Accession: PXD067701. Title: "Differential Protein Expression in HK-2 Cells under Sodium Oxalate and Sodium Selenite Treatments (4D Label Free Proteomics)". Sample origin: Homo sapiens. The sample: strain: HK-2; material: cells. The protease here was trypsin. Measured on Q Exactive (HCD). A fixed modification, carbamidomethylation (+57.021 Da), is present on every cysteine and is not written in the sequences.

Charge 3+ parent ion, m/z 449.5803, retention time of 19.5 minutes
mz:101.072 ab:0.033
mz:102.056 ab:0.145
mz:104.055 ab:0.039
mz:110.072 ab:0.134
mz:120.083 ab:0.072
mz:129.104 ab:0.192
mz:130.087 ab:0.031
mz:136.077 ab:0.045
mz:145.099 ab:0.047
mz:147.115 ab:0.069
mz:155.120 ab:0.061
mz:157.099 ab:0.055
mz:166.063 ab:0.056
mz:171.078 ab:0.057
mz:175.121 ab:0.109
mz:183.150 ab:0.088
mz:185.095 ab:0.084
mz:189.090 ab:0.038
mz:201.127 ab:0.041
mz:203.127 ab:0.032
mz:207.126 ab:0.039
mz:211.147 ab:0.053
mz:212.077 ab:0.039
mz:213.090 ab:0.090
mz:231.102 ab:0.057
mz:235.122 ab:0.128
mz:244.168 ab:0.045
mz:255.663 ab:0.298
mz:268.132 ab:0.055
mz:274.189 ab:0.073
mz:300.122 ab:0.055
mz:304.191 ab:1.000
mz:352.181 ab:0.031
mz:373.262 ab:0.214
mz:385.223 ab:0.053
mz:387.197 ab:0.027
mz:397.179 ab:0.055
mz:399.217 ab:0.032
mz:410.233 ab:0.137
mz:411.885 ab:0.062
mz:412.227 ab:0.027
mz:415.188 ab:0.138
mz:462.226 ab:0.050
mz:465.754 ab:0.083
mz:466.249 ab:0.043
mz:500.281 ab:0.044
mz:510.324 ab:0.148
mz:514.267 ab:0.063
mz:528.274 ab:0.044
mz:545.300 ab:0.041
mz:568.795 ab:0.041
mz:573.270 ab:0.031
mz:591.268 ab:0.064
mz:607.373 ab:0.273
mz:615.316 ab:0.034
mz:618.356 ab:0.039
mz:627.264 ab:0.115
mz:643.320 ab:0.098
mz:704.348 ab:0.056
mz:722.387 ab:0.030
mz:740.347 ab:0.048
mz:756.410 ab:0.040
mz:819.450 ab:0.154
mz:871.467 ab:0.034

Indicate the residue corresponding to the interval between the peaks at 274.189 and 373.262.
A residue mass of 99.068, that of valine (V), matches the observed gap of 99.073.

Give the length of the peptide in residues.
12 amino acid residues.

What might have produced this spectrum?
LPSTEPDPHVVR - 0.99

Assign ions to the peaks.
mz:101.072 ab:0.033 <?>
mz:102.056 ab:0.145 <immonium E>
mz:104.055 ab:0.039 <?>
mz:110.072 ab:0.134 <immonium H>
mz:120.083 ab:0.072 <?>
mz:129.104 ab:0.192 <?>
mz:130.087 ab:0.031 <?>
mz:136.077 ab:0.045 <?>
mz:145.099 ab:0.047 <?>
mz:147.115 ab:0.069 <?>
mz:155.120 ab:0.061 <?>
mz:157.099 ab:0.055 <int(PS-CO)>
mz:166.063 ab:0.056 <?>
mz:171.078 ab:0.057 <int(ST-H2O)>
mz:175.121 ab:0.109 <y1+>
mz:183.150 ab:0.088 <a2+>
mz:185.095 ab:0.084 <int(PS)>
mz:189.090 ab:0.038 <int(ST)>
mz:201.127 ab:0.041 <?>
mz:203.127 ab:0.032 <?>
mz:207.126 ab:0.039 <int(PH-CO)>
mz:211.147 ab:0.053 <b2+>
mz:212.077 ab:0.039 <?>
mz:213.090 ab:0.090 <int(PD)>
mz:231.102 ab:0.057 <int(TE)>
mz:235.122 ab:0.128 <int(PH)>
mz:244.168 ab:0.045 <?>
mz:255.663 ab:0.298 <y4++>
mz:268.132 ab:0.055 <?>
mz:274.189 ab:0.073 <y2+>
mz:300.122 ab:0.055 <?>
mz:304.191 ab:1.000 <y5++>
mz:352.181 ab:0.031 <?>
mz:373.262 ab:0.214 <y3+>
mz:385.223 ab:0.053 <?>
mz:387.197 ab:0.027 <?>
mz:397.179 ab:0.055 <?>
mz:399.217 ab:0.032 <b4+>
mz:410.233 ab:0.137 <y7++>
mz:411.885 ab:0.062 <y11+++>
mz:412.227 ab:0.027 <?>
mz:415.188 ab:0.138 <int(PSTE)>
mz:462.226 ab:0.050 <?>
mz:465.754 ab:0.083 <y8-H2O++>
mz:466.249 ab:0.043 <y8-NH3++>
mz:500.281 ab:0.044 <?>
mz:510.324 ab:0.148 <y4+>
mz:514.267 ab:0.063 <?>
mz:528.274 ab:0.044 <b5+>
mz:545.300 ab:0.041 <?>
mz:568.795 ab:0.041 <y10++>
mz:573.270 ab:0.031 <?>
mz:591.268 ab:0.064 <?>
mz:607.373 ab:0.273 <y5+>
mz:615.316 ab:0.034 <?>
mz:618.356 ab:0.039 <?>
mz:627.264 ab:0.115 <?>
mz:643.320 ab:0.098 <?>
mz:704.348 ab:0.056 <?>
mz:722.387 ab:0.030 <y6+>
mz:740.347 ab:0.048 <b7+>
mz:756.410 ab:0.040 <?>
mz:819.450 ab:0.154 <y7+>
mz:871.467 ab:0.034 <?>